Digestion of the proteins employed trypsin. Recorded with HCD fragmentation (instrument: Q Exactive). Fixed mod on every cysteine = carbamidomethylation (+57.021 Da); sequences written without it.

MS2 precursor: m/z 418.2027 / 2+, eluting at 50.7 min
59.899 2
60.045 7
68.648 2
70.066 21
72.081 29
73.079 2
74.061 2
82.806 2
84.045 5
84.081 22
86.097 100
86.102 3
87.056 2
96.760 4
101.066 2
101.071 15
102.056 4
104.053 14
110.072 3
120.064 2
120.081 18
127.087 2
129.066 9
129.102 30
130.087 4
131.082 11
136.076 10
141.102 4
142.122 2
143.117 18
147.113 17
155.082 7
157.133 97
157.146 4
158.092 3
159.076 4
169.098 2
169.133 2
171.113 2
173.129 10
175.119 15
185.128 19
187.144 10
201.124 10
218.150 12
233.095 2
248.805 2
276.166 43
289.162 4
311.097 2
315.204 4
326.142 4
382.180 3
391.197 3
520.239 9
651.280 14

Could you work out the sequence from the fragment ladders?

The precursor's neutral mass is 834.391 Da, given m/z 418.2027 and charge 2+.

Beginning at water plus a proton (19.018), read the y ions from the C-terminus:
y1 175.119: +156.101 = R
y2 276.166: +101.047 = T
y3 391.197: +115.031 = D
y4 520.239: +129.042 = E
y5 651.280: +131.041 = M
Taking the last y ion from MH+ leaves 184.12 = a gap (could be A + L/I, in either order)

Combined: [184.12 Da]MEDTR. These steps give only the mass of each gap.

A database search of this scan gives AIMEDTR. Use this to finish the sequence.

The gap of 184.12 is AI, calculated 184.121.
Total: 834.391 Da calculated, 834.391 Da from the precursor.

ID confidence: 0.98
Ion assignments: 74.061 T immonium, 84.045 E-H2O immonium, 86.097 L/I immonium, 102.056 E immonium, 104.053 M immonium, 157.133 a2, 158.092 y1-NH3, 175.119 y1, 185.128 b2, 276.166 y2, 326.142 y5++, 391.197 y3, 520.239 y4, 651.280 y5